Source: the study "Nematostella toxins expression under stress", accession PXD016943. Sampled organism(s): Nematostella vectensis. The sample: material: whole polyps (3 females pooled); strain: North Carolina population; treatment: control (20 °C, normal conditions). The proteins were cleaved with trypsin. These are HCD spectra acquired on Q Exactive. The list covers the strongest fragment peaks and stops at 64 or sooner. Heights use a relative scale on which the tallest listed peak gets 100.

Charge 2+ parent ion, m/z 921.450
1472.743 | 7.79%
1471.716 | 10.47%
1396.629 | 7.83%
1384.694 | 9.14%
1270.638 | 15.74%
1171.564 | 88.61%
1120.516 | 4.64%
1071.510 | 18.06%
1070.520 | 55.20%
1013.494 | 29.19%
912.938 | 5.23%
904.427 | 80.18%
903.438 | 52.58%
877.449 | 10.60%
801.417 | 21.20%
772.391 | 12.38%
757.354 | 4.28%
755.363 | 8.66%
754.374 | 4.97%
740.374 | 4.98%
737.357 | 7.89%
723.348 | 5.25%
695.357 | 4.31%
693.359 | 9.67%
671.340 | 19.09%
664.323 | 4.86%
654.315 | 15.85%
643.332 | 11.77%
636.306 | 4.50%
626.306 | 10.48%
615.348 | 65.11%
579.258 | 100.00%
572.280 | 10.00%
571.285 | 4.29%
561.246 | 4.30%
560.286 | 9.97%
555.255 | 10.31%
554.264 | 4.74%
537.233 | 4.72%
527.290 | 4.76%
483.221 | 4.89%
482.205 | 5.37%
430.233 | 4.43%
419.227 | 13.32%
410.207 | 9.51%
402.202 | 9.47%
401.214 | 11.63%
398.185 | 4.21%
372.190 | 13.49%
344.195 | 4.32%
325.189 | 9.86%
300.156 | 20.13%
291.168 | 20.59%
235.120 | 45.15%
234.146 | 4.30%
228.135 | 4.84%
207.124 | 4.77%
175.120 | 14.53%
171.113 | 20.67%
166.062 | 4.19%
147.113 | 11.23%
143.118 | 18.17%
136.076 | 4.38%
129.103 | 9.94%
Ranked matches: {"GLEASNVTGPDGEPVQGSK": "99%"}
Modifications: none
Formula: C76H124N22O31
Calculated mass: 1840.8803 Da
Intensity explained: 52%
Bonds covered: 14 of 18
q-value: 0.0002
From protein: CSD domain-containing protein (NEMVEDRAFT_v1g104083, A7S475)
Observed mass: 1840.885 Da
Order taken from the database: G1-L2, P10-D11, G12-E13, P14-V15
Identified fragments: y12+ 1171.56, y6+ 615.35, y11+ 1070.52, y10+ 1013.49, y8+ 801.42, b2+ 171.11, y3+ 291.17, b3+ 300.16, b7+ 671.34, a2+ 143.12, b7-NH3+ 654.32, y13+ 1270.64, ASNV internal 372.19, y4+ 419.23, b8+ 772.39, y4-H2O+ 401.21, y1+ 147.11, y15+ 1471.72, b6+ 572.28, y1-H2O+ 129.10, PVQ internal 325.19, y4-NH3+ 402.20, y14+ 1384.69, b8-NH3+ 755.36, precursor-NH3++ 912.94, b8-H2O+ 754.37, VQ internal 228.14, b6-H2O+ 554.26, y2+ 234.15